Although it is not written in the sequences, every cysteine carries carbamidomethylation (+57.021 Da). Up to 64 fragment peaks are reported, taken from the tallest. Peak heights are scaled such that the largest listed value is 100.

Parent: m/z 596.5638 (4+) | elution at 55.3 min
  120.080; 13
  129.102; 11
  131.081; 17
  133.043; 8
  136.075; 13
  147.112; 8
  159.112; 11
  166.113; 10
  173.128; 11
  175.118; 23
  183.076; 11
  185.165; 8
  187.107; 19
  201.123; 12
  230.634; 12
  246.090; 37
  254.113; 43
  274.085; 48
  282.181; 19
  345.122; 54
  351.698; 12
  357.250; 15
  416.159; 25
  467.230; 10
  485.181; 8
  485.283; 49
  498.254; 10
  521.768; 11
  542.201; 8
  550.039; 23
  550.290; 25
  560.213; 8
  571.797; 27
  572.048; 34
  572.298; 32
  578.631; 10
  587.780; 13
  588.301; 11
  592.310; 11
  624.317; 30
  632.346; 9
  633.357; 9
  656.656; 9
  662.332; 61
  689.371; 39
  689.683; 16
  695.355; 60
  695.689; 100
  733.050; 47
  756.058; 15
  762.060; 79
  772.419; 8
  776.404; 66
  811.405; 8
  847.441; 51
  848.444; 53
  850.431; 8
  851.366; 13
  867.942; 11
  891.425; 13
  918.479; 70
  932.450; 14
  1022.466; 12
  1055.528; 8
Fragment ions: 175.118 [y1] | 166.113 [y2^2] | 230.634 [y3^2] | 351.698 [y5^2] | 578.631 [y13^3] | 624.317 [y14^3] | 662.332 [y15^3] | 695.355 [y16^3] | 521.768 [y16^4] | 733.050 [y17^3] | 550.039 [y17^4] | 762.060 [y18^3] | 571.797 [y18^4] | 187.107 [b2] | 282.181 [b3-H2O] | 632.346 [b6-H2O] | 159.112 [a2] | 592.310 [parent-NH3^4] | 120.080 [immonium F] | 550.290 [y17^4 M+1] | 572.048 [y18^4 M+1] | 572.298 [y18^4 M+2] | 695.689 [y16^3 M+1]
Proposed sequence: VSIVNHLEFLRDEELEERR (almost certain)
PTMs: none
Calculated mass: 2382.2292 Da
Precursor mass error: -1.3 ppm
Bond coverage: 10 of 18
Measured neutral mass: 2382.226 Da
Stretches of unproven order: L7-E14, L15-E16

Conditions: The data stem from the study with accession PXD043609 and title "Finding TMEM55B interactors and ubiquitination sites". Sample species: Homo sapiens. Conditions of this sample: strain: U2OS; material: cells; genotype: overexpression of TMEM55B-GFP; extract: GFP immunoprecipitation, gel bands. Peptides were produced with trypsin as the protease. Data were collected with HCD fragmentation on Orbitrap Fusion Lumos.